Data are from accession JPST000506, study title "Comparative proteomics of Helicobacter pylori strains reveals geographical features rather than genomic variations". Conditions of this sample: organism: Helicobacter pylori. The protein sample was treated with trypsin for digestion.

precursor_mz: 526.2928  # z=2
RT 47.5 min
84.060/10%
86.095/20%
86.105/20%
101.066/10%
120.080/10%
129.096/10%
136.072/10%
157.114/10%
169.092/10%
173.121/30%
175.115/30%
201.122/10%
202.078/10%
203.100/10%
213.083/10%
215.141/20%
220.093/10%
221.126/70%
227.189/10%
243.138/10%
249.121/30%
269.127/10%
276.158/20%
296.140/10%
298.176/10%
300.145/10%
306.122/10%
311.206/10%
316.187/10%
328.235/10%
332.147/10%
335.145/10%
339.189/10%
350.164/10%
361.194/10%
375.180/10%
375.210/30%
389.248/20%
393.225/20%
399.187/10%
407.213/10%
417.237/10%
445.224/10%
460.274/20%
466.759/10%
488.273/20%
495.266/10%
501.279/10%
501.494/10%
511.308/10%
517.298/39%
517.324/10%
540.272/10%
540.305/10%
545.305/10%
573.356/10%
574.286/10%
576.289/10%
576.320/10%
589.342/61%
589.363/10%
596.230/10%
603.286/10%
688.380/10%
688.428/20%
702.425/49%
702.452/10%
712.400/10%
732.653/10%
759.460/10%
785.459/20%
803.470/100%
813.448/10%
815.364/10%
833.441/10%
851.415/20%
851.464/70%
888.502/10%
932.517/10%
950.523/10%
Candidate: TFTLTLAER
Est. probability: 95%
Mass error: +0.1 ppm; Share of listed intensity explained: 37%
What each peak is:
imm. L/I 86.095
imm. F 120.080
y1 175.115
a2 221.126
b2 249.121
int TLT-H2O 298.176
int TLT 316.187
b3 350.164
y7-H2O++ 393.225
y8-H2O++ 466.759
y4 488.273
y5 589.342
y6 702.425
y7-H2O 785.459
y7 803.470
y8-H2O 932.517
y8 950.523